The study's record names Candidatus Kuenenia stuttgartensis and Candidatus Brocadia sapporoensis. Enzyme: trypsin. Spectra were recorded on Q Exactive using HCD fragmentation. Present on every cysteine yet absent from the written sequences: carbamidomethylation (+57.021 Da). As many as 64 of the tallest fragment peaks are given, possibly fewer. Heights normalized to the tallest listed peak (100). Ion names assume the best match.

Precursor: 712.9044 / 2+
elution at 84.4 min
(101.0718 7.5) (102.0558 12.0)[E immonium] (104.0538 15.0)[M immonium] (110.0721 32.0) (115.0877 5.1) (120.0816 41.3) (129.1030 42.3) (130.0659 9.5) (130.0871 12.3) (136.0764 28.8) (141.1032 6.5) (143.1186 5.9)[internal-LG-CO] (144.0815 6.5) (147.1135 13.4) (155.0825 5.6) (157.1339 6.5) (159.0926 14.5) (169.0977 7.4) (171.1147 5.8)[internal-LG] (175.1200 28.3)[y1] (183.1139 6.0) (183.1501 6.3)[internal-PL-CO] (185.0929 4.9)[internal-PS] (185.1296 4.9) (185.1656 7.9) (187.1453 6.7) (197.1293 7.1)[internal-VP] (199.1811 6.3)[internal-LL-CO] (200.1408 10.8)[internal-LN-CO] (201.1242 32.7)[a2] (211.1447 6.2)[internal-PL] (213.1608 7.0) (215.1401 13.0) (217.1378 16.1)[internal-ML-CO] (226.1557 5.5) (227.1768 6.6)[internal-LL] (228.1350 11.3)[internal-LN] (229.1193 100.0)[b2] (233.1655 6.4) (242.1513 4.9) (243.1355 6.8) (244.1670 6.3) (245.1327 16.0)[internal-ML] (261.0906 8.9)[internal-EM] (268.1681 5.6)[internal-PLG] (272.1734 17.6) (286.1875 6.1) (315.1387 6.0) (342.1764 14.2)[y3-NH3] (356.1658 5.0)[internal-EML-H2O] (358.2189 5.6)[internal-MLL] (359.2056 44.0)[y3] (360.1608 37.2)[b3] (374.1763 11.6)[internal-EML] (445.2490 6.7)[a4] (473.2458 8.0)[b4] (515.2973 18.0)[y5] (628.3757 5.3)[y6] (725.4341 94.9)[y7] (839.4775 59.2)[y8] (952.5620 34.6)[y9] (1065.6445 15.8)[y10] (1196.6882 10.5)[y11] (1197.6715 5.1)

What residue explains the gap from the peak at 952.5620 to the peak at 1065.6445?
The match is leucine or isoleucine (L/I): gap 113.0825, residue mass 113.0841.

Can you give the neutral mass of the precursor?
1423.794 Da, found by subtracting 1.00728 from the m/z and multiplying the difference by 2.

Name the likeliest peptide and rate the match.
VEMLLNPLGVPSR
Confidence: 99%

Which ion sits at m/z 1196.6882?
The ion y11 gives the peak at m/z 1196.6882; it corresponds to the last 11 residues (MLLNPLGVPSR), charge 1+.

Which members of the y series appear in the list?
y1, y3, y5, y6, y7, y8, y9, y10 and y11.

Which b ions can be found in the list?
b2, b3 and b4.